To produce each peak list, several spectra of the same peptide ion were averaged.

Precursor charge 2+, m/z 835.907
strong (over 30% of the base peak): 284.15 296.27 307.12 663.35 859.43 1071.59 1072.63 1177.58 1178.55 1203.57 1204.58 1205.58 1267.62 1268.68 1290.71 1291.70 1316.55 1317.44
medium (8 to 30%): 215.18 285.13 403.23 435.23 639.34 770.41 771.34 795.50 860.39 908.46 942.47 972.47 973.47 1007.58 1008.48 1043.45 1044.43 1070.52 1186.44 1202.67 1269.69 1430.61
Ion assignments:
307.12: y2
435.23: y4
639.34: y6
770.41: y7
942.47: y9
1043.45: y10
1203.57: y11
1316.55: y12
1186.44: y11-NH3
1071.59: b10-H2O
1204.58: y11 13C
1317.44: y12 13C
Assignment: KIILC(+57.02)TGDMGFGAC(+57.02)K
Chance of being right: 0.99
Lower-ranked matches: none in contention
Modified residues: carbamidomethylation on C5 and carbamidomethylation on C14 | Calculated monoisotopic mass: 1669.7990 Da | Explained intensity: 33% | Bonds covered: 8 of 14 | Residues the ladder does not order: K1-I3, G7-D8, G10-F11, G12-A13, C14-K15

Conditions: Sample organism: Escherichia coli. The technique used to fragment the peptides was HCD. Fragment tolerance: 0.5 m/z.